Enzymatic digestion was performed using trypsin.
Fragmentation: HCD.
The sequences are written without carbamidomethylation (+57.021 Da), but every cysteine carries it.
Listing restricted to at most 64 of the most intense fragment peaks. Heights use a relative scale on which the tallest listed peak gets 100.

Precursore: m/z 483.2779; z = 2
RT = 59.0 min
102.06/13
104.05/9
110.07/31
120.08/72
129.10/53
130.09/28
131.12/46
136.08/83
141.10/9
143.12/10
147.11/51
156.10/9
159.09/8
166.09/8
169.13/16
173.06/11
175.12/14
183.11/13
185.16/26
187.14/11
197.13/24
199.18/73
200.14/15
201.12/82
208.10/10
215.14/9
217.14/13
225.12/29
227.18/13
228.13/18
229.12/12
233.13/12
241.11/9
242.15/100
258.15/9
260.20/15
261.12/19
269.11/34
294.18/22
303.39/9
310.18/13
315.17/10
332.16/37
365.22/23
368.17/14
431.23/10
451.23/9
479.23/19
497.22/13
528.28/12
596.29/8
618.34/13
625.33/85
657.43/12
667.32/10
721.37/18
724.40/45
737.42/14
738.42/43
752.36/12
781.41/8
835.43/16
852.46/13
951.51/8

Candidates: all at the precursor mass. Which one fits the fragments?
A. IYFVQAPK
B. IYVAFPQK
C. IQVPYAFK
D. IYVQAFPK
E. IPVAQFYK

C, i.e. IQVPYAFK.

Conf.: confident, 99%
Fragment ions: imm. F (120.08); y_1-H2O (129.10); y_1-NH3 (130.09); imm. Y (136.08); y_1 (147.11); b_2-NH3 (225.12); b_2 (242.15); y_2 (294.18); internal PYA (332.16); y_3 (365.22); internal VPYA (431.23); internal PYAF (479.23); y_4 (528.28); y_5 (625.33); y_6 (724.40); y_7-NH3 (835.43); y_7 (852.46)